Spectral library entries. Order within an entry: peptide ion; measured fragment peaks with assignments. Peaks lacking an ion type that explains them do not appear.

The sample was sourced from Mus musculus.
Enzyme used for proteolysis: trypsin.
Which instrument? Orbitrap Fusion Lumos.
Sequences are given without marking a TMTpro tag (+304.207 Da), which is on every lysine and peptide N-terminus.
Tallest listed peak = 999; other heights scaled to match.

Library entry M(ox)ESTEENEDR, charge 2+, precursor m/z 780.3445
112.087 124 imm. R-NH3
175.119 999 y1
290.145 333 y2
305.215 157 whole tag
533.230 360 y4
662.274 434 y5
979.402 312 y8
1108.435 465 y9
Confidence: 99%

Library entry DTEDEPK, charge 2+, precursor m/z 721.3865
305.214 111 whole tag
420.241 108 b1
451.319 206 y1
548.372 999 y2
650.332 35 b3
659.404 64 y3-H2O
677.415 74 y3
765.357 198 b4
792.440 35 y4
894.400 129 b5
1022.535 58 y6
Confidence: 95%